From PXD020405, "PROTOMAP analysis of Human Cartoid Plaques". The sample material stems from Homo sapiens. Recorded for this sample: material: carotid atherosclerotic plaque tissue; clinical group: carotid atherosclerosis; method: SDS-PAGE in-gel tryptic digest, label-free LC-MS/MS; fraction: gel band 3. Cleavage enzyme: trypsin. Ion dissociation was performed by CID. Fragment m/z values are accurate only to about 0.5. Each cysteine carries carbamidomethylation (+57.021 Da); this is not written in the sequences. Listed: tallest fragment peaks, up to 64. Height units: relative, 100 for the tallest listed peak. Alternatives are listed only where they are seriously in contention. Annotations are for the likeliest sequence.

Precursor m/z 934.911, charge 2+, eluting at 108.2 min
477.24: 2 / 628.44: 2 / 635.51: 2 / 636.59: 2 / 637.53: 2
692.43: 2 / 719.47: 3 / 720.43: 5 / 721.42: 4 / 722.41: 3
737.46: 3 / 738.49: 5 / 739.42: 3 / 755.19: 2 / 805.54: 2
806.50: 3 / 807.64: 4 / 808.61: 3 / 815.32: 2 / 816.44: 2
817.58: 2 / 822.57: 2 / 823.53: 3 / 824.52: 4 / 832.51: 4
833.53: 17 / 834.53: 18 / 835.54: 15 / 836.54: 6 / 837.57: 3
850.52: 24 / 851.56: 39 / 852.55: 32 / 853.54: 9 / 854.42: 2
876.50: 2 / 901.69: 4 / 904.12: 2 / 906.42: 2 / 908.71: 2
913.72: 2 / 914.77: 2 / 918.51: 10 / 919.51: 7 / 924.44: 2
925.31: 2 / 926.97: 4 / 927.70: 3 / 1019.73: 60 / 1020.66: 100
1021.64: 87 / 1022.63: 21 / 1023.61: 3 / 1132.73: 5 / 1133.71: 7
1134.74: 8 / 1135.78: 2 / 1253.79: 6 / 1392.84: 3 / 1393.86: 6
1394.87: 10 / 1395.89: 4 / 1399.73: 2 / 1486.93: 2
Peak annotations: none made
Ranked matches: none found
Measured neutral mass: 1867.807 Da